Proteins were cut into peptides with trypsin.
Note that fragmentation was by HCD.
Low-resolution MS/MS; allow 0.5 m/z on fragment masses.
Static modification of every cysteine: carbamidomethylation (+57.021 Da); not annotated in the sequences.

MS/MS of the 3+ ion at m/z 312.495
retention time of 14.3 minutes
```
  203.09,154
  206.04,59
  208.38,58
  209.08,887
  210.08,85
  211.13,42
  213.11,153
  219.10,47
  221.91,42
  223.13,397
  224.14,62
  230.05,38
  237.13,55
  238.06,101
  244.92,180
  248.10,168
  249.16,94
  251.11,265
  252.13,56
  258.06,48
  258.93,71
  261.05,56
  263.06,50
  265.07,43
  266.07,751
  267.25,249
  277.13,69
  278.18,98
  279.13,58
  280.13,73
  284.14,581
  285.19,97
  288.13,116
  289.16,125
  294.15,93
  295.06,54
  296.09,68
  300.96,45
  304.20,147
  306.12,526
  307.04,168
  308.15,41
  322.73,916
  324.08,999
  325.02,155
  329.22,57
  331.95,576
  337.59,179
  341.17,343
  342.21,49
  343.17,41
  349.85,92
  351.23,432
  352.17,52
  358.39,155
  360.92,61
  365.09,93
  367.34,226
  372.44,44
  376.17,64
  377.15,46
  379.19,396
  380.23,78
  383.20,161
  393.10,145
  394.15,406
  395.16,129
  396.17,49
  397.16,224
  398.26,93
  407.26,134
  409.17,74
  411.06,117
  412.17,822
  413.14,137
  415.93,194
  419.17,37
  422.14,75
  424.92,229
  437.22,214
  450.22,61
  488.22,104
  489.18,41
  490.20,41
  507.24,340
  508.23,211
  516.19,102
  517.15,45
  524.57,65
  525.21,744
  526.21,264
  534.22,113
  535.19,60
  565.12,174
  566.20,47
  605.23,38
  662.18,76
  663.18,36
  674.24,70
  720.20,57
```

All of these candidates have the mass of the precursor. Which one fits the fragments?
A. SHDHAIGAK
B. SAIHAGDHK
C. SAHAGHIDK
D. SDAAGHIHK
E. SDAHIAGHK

Answer: E (SDAHIAGHK). For the b and y ions, the match counts are 3 for A, 4 for B, 7 for C, 11 for D and 14 for E.

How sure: 0.99
Peak annotations: 203.09 b2, 266.07 y2-18, 284.14 y2, 331.95 y6^2+, 341.17 y3, 367.34 y7^2+, 411.06 b4, 412.17 y4, 413.14 y4 13C, 424.92 y8^2+, 525.21 y5, 526.21 y5 13C